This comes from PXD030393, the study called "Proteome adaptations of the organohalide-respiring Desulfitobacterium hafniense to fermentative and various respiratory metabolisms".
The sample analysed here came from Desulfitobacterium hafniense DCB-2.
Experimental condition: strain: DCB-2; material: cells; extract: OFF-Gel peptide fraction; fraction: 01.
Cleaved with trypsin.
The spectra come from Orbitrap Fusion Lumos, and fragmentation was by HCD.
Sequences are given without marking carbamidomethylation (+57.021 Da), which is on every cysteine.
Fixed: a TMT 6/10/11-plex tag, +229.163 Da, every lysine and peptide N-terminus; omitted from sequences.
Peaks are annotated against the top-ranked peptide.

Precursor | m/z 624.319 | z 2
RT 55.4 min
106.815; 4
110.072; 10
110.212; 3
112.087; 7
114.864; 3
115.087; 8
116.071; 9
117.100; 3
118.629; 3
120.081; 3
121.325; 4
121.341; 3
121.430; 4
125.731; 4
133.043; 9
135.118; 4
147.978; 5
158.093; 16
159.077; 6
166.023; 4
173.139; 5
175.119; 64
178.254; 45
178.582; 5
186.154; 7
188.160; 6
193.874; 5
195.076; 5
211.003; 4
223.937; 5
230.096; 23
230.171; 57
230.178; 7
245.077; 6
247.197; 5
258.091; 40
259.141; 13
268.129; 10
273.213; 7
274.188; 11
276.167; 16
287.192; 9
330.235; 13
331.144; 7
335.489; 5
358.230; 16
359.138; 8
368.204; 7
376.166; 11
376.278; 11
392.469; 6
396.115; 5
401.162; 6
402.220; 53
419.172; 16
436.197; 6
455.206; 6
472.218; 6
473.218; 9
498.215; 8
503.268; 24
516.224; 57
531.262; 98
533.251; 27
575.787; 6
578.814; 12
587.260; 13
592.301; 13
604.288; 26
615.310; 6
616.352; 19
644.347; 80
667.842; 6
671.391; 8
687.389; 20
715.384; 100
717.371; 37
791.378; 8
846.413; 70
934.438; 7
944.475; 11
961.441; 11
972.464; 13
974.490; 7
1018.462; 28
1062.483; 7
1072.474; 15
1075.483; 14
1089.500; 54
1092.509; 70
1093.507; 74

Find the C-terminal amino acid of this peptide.
Arginine, symbol R.

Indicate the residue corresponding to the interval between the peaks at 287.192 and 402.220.
Peak-to-peak difference 115.028; matches aspartate (D), residue mass 115.027.

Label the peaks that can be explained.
[(112.087, "imm R-NH3"), (133.043, "imm C(cam)"), (158.093, "y1-NH3"), (175.119, "y1"), (230.096, "PC-CO internal"), (230.171, "cleaved tag"), (245.077, "DE internal"), (258.091, "PC internal"), (259.141, "y2-NH3"), (276.167, "y2"), (287.192, "b1"), (359.138, "PCT internal"), (402.220, "b2"), (419.172, "y3-NH3"), (436.197, "y3"), (472.218, "y8-H2O(2+)"), (503.268, "a3"), (516.224, "y4-NH3"), (531.262, "b3"), (533.251, "y4"), (587.260, "y5-NH3"), (604.288, "y5"), (615.310, "precursor-H2O(2+)"), (616.352, "a4"), (644.347, "b4"), (687.389, "a5"), (715.384, "b5"), (717.371, "y6"), (846.413, "y7"), (944.475, "a7"), (961.441, "y8"), (972.464, "b7")]

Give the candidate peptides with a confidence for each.
- GDEIAPCTR (99%)

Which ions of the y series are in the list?
y1, y2, y3, y4, y5, y6, y7 and y8.